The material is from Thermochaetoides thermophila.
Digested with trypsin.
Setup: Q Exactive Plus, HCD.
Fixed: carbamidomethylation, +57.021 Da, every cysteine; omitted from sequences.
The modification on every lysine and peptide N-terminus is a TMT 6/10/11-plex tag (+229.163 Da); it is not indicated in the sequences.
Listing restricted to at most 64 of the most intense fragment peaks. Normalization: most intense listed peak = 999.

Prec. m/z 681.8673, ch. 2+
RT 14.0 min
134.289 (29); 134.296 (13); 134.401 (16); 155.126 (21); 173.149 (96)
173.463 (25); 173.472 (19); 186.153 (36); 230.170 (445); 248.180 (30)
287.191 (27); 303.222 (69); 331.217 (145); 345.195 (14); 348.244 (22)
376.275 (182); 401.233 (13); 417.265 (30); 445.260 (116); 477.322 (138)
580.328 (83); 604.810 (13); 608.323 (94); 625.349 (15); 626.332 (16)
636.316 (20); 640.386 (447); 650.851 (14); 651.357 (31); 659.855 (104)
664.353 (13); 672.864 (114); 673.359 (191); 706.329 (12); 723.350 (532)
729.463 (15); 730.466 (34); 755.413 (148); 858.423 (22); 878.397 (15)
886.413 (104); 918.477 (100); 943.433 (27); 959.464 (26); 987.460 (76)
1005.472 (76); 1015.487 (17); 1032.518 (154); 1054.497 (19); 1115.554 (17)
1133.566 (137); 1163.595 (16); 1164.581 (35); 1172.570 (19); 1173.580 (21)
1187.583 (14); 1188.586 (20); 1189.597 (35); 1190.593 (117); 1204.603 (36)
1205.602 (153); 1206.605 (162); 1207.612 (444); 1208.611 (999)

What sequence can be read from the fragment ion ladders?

Precursor m/z 681.8673, charge 2+, neutral mass 1361.720 Da.

y series read C-terminus first; origin at water plus a proton (19.018):
y1 376.275: +357.257 = K(+229.16)
y2 477.322: +101.047 = T
y3 640.386: +163.064 = Y
y4 755.413: +115.027 = D
y5 918.477: +163.064 = Y
y6 1032.518: +114.041 = N
Between the last y ion and the whole peptide (MH+): 330.21 = T with the terminal +229.16

b series, N-terminal end first, starting from the mass of a proton (1.007):
b1 331.217: +330.210 = T with the terminal +229.16
b2 445.260: +114.043 = N
b3 608.323: +163.063 = Y
b4 723.350: +115.027 = D
b5 886.413: +163.063 = Y
b6 987.460: +101.047 = T
Gap between the last b ion and the whole peptide (MH+, less water): 357.26 = K(+229.16)

The peptide matched here is TNYDYTK; its mass is calculated as 1361.723 Da.

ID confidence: 99%
What each peak is: y1 376.275; y2 477.322; y3 640.386; y4 755.413; y5 918.477; y6 1032.518; b1 331.217; b2 445.260; b3 608.323; b4 723.350; b5 886.413; b6 987.460; y6-NH3 1015.487; b4-NH3 706.329; a1 303.222; a2 417.265; a3 580.328; a5 858.423; a6 959.464; precursor-H2O^2 672.864; precursor-NH3^2 673.359; tag ion 230.170